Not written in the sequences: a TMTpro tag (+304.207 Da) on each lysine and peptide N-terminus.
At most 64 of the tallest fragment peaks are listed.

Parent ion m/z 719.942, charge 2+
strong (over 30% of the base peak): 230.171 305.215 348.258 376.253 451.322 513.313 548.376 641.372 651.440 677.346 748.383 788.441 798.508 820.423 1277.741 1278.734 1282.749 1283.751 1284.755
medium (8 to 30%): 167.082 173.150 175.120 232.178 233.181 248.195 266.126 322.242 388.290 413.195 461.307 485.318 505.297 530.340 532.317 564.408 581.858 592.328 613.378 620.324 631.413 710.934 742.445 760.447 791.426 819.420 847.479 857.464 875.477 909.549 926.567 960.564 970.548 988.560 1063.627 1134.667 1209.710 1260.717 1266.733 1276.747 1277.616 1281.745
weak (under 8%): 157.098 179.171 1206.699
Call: AHQFSIK
Certainty: 0.99
Close rivals: none
Modified residues: only the fixed ones | Calculated monoisotopic mass: 1437.8589 Da | Share of listed intensity explained: 45% | Stretches of unproven order: none
Interpreted peaks:
  305.215 whole tag
  348.258 a1
  376.253 b1
  413.195 int HQF
  451.322 y1
  485.318 a2
  513.313 b2
  532.317 y6^2+
  564.408 y2
  613.378 a3
  641.372 b3
  651.440 y3
  710.934 parent-18^2+
  760.447 a4
  788.441 b4
  798.508 y4
  847.479 a5
  857.464 b5-18
  875.477 b5
  909.549 y5-17
  926.567 y5
  960.564 a6
  970.548 b6-18
  988.560 b6
  1063.627 y6

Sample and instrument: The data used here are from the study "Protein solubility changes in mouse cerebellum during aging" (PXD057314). Organism of origin: Mus musculus. Experimental condition: run type: fraction series; material: cerebellum; fraction: 20. Digested with trypsin. Fragmentation by HCD; spectra measured on Orbitrap Exploris 480.